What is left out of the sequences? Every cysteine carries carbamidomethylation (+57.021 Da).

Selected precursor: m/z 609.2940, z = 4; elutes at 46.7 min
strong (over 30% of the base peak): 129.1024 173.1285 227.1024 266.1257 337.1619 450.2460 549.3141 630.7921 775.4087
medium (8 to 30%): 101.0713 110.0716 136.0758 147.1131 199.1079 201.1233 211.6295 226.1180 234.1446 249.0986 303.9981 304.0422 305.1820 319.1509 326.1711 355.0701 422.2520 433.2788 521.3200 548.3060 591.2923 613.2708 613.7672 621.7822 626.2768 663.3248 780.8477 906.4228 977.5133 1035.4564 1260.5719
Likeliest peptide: HQAIVPEVANDPQENEN[Deamidated]DKASK
Certainty: 90%
Competing matches: HQAIVPEVANDPQEN[Deamidated]ENDKASK [10%]
The fragments leave the site open.
PTMs: deamidation on N17 | Theoretical neutral mass: 2433.1408 Da | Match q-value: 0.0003 | Protein's organism: Helicobacter cinaedi
Ion assignments for the leading candidate:
| m/z | ion |
|---|---|
| 147.1131 | y1 |
| 234.1446 | y2 |
| 305.1820 | y3 |
| 433.2788 | y4 |
| 548.3060 | y5 |
| 663.3248 | y6 |
| 906.4228 | y8 |
| 1035.4564 | y9 |
| 1260.5719 | y11 |
| 630.7921 | y11 2+ |
| 780.8477 | y14 2+ |
| 266.1257 | b2 |
| 337.1619 | b3 |
| 450.2460 | b4 |
| 549.3141 | b5 |
| 775.4087 | b7 |
| 129.1024 | y1-H2O |
| 621.7822 | y11-H2O 2+ |
| 249.0986 | b2-NH3 |
| 319.1509 | b3-H2O |
| 422.2520 | a4 |
| 521.3200 | a5 |
| 199.1079 | int. PE-CO |
| 226.1180 | int. PQ |
| 227.1024 | int. PE |
| 326.1711 | int. VPE |
| 626.2768 | int. PEVAND |
| 101.0713 | Q immonium |
| 110.0716 | H immonium |

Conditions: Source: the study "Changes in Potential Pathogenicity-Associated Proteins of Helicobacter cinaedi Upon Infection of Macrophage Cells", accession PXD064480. Organism: Helicobacter cinaedi CCUG 18818 = ATCC BAA-847. The sample: strain: ATCC BAA-847. Proteolysis was carried out with trypsin. Measurements were performed with Q Exactive HF as the instrument.